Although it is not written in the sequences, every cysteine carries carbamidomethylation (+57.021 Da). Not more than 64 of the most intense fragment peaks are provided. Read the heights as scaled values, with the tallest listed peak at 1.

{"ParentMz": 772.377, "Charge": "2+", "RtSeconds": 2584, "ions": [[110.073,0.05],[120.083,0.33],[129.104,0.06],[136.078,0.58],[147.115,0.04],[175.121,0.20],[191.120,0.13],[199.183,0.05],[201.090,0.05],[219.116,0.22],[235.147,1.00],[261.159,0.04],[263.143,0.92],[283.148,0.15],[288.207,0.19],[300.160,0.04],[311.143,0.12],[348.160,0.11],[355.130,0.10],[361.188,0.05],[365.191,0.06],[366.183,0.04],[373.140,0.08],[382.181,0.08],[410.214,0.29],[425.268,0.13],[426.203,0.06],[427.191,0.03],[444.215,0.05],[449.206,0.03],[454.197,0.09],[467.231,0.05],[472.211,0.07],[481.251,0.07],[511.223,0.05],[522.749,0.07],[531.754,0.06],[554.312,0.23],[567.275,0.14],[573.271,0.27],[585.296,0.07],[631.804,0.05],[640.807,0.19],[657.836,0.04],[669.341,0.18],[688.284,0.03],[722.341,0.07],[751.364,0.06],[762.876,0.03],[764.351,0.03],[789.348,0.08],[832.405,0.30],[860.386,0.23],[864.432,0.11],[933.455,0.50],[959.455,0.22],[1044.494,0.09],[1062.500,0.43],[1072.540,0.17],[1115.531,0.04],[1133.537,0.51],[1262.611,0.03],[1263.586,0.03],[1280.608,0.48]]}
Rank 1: EGADVLVATDPDADR, 98%
Modifications: none
Elemental formula: C63H102N18O27
Observed mass: 1542.739 Da
Order not shown by the fragments: E1-D4, T9-D10, P11-D12, A13-D14
Interpreted peaks: 175.121 [y1] | 361.188 [y3] | 573.271 [y5] | 789.348 [y7] | 860.386 [y8] | 959.455 [y9] | 1072.540 [y10] | 373.140 [b4] | 472.211 [b5] | 585.296 [b6] | 355.130 [b4-18] | 454.197 [b5-18] | 444.215 [a5]
Likely also present: VYFAETYDEHLR [z=2] - 263.143 [b2] | 288.207 [y2] | 410.214 [b3] | 425.268 [y3] | 481.251 [b4] | 554.312 [y4] | 669.341 [y5] | 832.405 [y6] | 933.455 [y7] | 1062.500 [y8] | 1133.537 [y9] | 1280.608 [y10]

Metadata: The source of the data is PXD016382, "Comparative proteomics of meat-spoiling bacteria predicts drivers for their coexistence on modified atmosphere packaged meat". Recorded for this sample: material: bacterial cells; medium: meat simulation medium; time: exponential growth phase. Peptides were generated by digestion with trypsin. The instrument in this experiment was Q Exactive HF-X; ions were fragmented by HCD.